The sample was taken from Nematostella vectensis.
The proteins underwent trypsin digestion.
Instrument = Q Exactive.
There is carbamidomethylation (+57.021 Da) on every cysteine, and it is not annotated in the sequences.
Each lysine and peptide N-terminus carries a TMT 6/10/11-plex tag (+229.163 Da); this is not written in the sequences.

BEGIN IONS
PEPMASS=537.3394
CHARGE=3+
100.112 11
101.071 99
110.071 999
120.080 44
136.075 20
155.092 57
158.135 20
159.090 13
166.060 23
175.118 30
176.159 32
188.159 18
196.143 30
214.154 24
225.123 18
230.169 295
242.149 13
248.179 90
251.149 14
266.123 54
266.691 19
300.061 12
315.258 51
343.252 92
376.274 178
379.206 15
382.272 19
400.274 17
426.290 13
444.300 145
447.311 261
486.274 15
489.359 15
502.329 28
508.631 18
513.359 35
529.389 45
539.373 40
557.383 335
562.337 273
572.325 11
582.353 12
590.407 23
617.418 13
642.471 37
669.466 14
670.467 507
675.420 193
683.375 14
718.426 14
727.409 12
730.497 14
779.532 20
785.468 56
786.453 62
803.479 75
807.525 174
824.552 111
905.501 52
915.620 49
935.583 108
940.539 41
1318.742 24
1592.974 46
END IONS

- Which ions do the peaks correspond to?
  376.274 (y1+); 447.311 (y2+); 562.337 (y3+); 675.420 (y4+); 803.479 (y5+); 940.539 (y6+); 343.252 (b1+); 444.300 (b2+); 557.383 (b3+); 670.467 (b4+); 807.525 (b5+); 935.583 (b6+); 582.353 (b8++); 785.468 (y5-H2O+); 786.453 (y5-NH3+); 426.290 (b2-H2O+); 539.373 (b3-H2O+); 315.258 (a1+); 529.389 (a3+); 642.471 (a4+); 779.532 (a5+); 214.154 (int. QI-CO); 242.149 (int. QI); 251.149 (int. IH); 266.123 (int. HQ); 379.206 (int. IHQ); 101.071 (immonium Q); 110.071 (immonium H); 230.169 (whole tag)

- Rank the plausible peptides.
  1. ITIIHQIDAK | 0.99

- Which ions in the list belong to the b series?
  b1, b2, b3, b4, b5, b6 and b8.

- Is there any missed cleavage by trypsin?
  Count: 0.